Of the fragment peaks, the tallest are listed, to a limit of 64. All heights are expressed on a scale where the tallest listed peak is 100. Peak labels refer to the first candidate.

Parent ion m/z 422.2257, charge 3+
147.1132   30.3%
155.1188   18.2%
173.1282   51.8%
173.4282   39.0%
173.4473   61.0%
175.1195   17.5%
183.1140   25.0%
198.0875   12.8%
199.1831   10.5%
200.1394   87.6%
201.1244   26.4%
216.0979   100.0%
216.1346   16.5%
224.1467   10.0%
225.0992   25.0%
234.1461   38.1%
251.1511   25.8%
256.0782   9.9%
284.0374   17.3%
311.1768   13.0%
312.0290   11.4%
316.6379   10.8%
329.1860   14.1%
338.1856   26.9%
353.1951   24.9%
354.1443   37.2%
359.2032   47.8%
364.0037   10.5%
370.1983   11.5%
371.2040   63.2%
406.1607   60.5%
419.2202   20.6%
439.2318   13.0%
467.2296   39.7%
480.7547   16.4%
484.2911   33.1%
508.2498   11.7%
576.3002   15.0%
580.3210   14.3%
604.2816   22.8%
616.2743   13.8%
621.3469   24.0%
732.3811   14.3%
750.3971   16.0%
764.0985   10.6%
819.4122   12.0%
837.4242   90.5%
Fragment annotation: 837.4242 is y7, 371.2040 is y3, 173.1282 is a2, 467.2296 is int ISEH, 234.1461 is y2, 354.1443 is int SEH, 484.2911 is y4, 147.1132 is y1, 338.1856 is int LHS, 201.1244 is b2, 183.1140 is b2-H2O, 353.1951 is y3-H2O, 621.3469 is y5, 419.2202 is y7 2+, 216.1346 is y2-H2O, 750.3971 is y6, 732.3811 is y6-H2O, 329.1860 is int TNI, 311.1768 is y5 2+, 439.2318 is b8-NH3 2+, 819.4122 is y7-H2O
Proposed peptide: VTNISEHLHSK (99%)
Molecular formula: C54H89N17O18
Calculated mass: 1263.6571 Da
Mass error: -1.5 ppm
Intensity explained: 48%
Cleavages seen: 8 of 10
From protein: lipoate--protein ligase (lplA, Q186L0)
Residues: 178-188
Observed mass: 1263.655 Da

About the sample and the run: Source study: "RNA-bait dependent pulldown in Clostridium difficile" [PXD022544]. Species: Clostridioides difficile 630. Recorded for this sample: strain: 630; material: cell lysate; extract: RNA-bait pull-down eluate (streptavidin beads). Digest: trypsin. Instrument and fragmentation method: Orbitrap Fusion, HCD.